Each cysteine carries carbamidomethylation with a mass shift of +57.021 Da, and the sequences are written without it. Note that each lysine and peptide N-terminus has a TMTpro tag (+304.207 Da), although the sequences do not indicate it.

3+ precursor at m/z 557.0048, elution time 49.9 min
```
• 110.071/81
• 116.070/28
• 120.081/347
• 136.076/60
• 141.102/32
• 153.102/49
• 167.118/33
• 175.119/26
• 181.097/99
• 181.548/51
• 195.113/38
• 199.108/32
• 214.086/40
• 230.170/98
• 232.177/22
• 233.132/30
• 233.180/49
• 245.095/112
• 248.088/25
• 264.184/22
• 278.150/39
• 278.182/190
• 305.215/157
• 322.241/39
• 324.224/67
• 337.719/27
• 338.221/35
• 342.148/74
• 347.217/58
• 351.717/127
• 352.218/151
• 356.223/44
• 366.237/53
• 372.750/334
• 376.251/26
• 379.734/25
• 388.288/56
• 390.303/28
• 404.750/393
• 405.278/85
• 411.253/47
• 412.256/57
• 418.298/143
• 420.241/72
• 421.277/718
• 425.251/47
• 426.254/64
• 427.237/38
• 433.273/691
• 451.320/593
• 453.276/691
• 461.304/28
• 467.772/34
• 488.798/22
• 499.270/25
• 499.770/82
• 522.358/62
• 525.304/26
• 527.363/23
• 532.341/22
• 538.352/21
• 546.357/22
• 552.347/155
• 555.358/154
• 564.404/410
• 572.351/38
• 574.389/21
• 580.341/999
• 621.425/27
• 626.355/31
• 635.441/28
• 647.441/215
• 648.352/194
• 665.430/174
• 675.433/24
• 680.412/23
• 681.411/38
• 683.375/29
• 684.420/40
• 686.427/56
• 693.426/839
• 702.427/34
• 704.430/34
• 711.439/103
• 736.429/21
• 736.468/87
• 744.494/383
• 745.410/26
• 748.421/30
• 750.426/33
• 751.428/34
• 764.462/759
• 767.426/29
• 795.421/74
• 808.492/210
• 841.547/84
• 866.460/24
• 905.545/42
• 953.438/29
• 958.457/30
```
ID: QFLAPPM(+15.99)LK
Conf.: 99%
Mods: oxidation on M7
Precursor mass error: -0.2 ppm
Protein: SH3 and multiple ankyrin repeat domains protein 2 (Shank2, Q80Z38)
Precursor neutral mass: 1667.993 Da
Residues whose order the peaks leave open: none
Annotated peaks: 120.081 = immonium F; 167.118 = internal-PP-CO; 195.113 = internal-PP; 245.095 = internal-PM(+15.99); 305.215 = tag ion; 324.224 = y3-CH4SO^2; 342.148 = internal-PPM(+15.99); 356.223 = y3^2; 372.750 = y4-CH4SO^2; 404.750 = y4^2; 405.278 = a1; 421.277 = y5-CH4SO^2; 433.273 = b1; 451.320 = y1; 453.276 = y5^2; 488.798 = y6^2; 552.347 = a2; 564.404 = y2; 580.341 = b2; 647.441 = y3-CH4SO; 665.430 = a3; 693.426 = b3; 711.439 = y3; 736.468 = a4; 744.494 = y4-CH4SO; 764.462 = b4; 808.492 = y4; 841.547 = y5-CH4SO; 905.545 = y5

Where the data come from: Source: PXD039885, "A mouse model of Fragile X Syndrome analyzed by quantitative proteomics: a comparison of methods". Source species: Mus musculus. Protein digestion was performed with trypsin. The fragmentation method was HCD, and the measurements were made on Orbitrap Eclipse.